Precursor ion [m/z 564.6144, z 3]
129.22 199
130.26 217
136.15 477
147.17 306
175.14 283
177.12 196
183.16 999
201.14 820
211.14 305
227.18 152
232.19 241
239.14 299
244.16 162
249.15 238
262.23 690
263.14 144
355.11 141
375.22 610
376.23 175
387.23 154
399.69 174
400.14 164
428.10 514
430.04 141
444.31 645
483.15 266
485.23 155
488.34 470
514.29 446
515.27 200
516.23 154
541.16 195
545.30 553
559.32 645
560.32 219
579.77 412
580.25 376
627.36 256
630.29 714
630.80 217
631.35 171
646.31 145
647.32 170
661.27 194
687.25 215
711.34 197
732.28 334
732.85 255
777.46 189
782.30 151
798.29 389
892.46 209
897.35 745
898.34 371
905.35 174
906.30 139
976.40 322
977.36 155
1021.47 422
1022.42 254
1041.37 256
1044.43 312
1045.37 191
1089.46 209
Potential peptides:
#1 EVGFTHEDFAALLDK	99%
Mods: none
Explained intensity: 33%
Observed mass: 1690.821 Da
Stretches of unproven order: E1-V2, G3-F4, F9-A10
Peak labels:
ion	m/z
y1	147.17
y2	262.23
y3	375.22
y4	488.34
y5	559.32
y7	777.46
y8	892.46
y9	1021.47
y10++	579.77
y11++	630.80
y13++	732.28
y2-H2O	244.16
b2-H2O	211.14
a2	201.14
b7-H2O or y14++	782.30
y3 M+1	376.23
y5 M+1	560.32
y9 M+1	1022.42

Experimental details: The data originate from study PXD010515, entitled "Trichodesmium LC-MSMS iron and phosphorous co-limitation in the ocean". The sample is from Trichodesmium erythraeum IMS101. Digestion protease: trypsin. Mass spectrometer used: Orbitrap Fusion. Fragment masses are of low resolution, good to about 0.5 m/z.